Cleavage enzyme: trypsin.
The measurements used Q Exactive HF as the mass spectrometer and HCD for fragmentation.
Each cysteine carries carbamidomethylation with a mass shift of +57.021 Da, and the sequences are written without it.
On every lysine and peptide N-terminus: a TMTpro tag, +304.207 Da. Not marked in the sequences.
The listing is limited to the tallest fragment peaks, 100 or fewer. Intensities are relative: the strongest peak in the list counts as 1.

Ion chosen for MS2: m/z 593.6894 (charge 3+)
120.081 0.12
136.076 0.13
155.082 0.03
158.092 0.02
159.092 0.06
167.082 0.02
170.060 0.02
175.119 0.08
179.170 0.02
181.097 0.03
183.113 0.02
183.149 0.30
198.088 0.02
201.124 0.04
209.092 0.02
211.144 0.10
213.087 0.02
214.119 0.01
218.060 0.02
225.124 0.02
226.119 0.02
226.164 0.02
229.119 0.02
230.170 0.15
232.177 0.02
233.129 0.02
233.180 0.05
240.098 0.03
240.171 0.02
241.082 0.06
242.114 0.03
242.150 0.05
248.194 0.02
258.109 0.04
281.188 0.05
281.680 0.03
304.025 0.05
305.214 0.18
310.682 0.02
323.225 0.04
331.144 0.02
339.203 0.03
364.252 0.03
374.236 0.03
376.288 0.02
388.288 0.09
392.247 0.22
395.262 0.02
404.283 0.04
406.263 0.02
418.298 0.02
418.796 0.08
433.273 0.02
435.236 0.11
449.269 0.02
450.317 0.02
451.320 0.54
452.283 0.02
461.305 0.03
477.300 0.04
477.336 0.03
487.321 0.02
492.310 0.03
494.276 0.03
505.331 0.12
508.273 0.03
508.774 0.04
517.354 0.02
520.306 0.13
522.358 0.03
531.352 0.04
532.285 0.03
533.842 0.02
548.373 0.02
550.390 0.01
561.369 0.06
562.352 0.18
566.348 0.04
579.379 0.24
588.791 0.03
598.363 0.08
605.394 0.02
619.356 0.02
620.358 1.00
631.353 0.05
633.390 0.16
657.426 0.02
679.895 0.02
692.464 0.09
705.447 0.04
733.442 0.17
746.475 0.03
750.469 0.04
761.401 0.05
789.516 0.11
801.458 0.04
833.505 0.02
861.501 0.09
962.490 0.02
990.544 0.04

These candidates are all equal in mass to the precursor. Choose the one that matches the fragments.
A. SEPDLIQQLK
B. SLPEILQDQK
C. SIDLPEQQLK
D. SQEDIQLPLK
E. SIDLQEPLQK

Choose E, SIDLQEPLQK.

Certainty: 99%
Identified fragments:
int. PL-CO	183.149
int. ID-CO	201.124
int. PL	211.144
y1(2+)	226.164
int. ID	229.119
int. QE-H2O	240.098
int. LQ	242.150
int. QE	258.109
y2-NH3(2+)	281.680
intact tag	305.214
int. PLQ	339.203
a1	364.252
b1	392.247
y4(2+)	395.262
y1	451.320
a2	477.336
b2-H2O	487.321
b2	505.331
y2-H2O	561.369
y2-NH3	562.352
y2	579.379
b3	620.358
y3	692.464
a4	705.447
b4	733.442
y4	789.516
a5	833.505
b5	861.501
b6	990.544